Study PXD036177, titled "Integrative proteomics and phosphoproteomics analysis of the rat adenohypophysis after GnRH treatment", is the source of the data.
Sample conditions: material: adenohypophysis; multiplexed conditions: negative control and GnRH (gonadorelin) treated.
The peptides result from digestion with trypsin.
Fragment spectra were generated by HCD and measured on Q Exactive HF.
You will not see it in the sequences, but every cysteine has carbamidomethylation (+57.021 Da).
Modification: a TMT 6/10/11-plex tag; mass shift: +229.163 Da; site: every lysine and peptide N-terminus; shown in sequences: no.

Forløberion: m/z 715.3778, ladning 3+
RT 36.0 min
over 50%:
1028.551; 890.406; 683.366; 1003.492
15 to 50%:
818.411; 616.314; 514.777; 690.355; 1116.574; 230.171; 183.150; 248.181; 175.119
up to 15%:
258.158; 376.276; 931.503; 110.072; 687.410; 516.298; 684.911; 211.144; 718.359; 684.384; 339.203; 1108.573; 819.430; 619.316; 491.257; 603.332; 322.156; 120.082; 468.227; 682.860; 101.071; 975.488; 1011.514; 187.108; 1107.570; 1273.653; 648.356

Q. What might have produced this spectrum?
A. NTASDGDLIPLQAQSTQR
Probability: 0.99
Could also be: none found

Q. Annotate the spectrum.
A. 101.071 imm. Q; 175.119 y1; 183.150 internal-IP-28; 211.144 internal-IP; 230.171 whole tag; 339.203 internal-PLQ; 491.257 y4; 514.777 y9^2+; 516.298 b3; 603.332 b4; 619.316 y5; 690.355 y6; 718.359 b5; 818.411 y7; 890.406 b7; 931.503 y8; 1003.492 b8; 1011.514 y9-17; 1028.551 y9; 1116.574 b9

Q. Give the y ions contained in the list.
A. y1, y4, y5, y6, y7, y8 and y9.